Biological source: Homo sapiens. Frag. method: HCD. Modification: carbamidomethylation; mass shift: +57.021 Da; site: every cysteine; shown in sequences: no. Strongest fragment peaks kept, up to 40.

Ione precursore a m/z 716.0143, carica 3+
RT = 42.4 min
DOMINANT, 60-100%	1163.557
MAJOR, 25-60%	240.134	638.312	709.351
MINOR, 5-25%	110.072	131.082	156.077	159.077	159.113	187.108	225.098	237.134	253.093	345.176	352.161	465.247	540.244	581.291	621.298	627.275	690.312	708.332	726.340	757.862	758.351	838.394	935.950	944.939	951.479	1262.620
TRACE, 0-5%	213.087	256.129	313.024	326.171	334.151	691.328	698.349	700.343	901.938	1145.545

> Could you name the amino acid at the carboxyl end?
Residue: lysine (K).

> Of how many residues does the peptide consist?
21 amino acid residues.

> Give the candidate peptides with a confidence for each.
ASVSSSLN(+0.98)HVPDLEAGPSSYK
Estimated probability: 99%
Alternative assignments: none close

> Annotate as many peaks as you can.
581.291: y5 | 638.312: y6 | 709.351: y7 | 838.394: y8 | 951.479: y9 | 1163.557: y11 | 1262.620: y12 | 700.343: y13^2 | 757.862: y14^2 | 944.939: y18^2 | 159.077: b2 | 345.176: b4 | 1145.545: y11-H2O | 935.950: y18-H2O^2 | 240.134: b3-H2O | 131.082: a2 | 159.113: internal-SV-CO | 187.108: internal-SV | 213.087: internal-PD | 225.098: internal-N(+0.98)H-CO | 237.134: internal-HV | 253.093: internal-N(+0.98)H | 326.171: internal-PDL | 352.161: internal-N(+0.98)HV | 465.247: internal-LN(+0.98)HV | 110.072: immonium H

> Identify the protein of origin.
Splicing regulator RBM11 (RBM11, P57052), residues 168 to 188.

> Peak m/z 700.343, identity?
The peak at m/z 700.343 comes from y13^2, that is, the last 13 residues (HVPDLEAGPSSYK), charge 2+.

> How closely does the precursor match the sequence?
The computed m/z is 716.0148; the error is therefore -0.7 ppm.

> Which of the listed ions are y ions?
y5, y6, y7, y8, y9, y11, y12, y13, y14 and y18.